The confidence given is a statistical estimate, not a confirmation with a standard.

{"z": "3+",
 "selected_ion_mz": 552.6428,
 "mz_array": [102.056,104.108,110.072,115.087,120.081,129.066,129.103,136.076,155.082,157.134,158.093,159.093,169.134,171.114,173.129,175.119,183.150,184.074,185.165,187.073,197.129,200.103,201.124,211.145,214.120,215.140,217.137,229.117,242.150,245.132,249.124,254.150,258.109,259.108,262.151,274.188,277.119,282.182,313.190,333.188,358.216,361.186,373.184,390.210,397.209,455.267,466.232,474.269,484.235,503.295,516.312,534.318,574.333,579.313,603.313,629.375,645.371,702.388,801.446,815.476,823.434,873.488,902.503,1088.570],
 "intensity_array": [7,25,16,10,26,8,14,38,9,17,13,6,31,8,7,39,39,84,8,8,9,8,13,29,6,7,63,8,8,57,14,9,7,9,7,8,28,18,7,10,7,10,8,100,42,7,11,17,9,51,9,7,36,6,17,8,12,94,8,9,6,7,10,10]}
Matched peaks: 129.066 [int(GA)] | 158.093 [y1-NH3] | 171.114 [int(LG)] | 173.129 [int(SL-CO)] | 175.119 [y1] | 183.150 [int(LP-CO)] | 187.073 [int(AD)] | 200.103 [int(GAA)] | 201.124 [int(SL)] | 211.145 [int(LP)] | 217.137 [a2] | 242.150 [int(LGA)] | 245.132 [b2] | 262.151 [y2] | 282.182 [int(PLA)] | 313.190 [int(LGAA)] | 333.188 [y3] | 358.216 [b3] | 373.184 [y4-NH3] | 390.210 [y4] | 397.209 [int(PLAD)] | 455.267 [b4] | 503.295 [y5] | 574.333 [y6] | 645.371 [y7] | 702.388 [y8] | 815.476 [y9] | 823.434 [b8-H2O] | 902.503 [y10] | 1088.570 [y12]
Candidate: IMLPLADSLGAAIGASR (near certain, 99%)
PTMs: none
Elemental formula: C72H126N20O22S
Calculated mass: 1654.9076 Da
Precursor mass error: -0.6 ppm
Share of listed intensity explained: 59%
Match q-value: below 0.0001
Protein: Probable electron transfer flavoprotein subunit alpha (NCU08004, Q7RVY2)
Measured neutral mass: 1654.907 Da
Stretches of unproven order: I1-M2, A6-D7

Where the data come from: The biological material was derived from Neurospora crassa. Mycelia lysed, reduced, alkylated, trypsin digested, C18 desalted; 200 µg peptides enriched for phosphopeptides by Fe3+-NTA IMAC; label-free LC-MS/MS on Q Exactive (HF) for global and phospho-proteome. Sample conditions: strain: FGSC 2489; genotype: wild type; medium: Vogel's salts, pre-grown on 2% sucrose; treatment: cellobiose; dose: 0.5%; time: 2 minute. The proteins underwent trypsin digestion.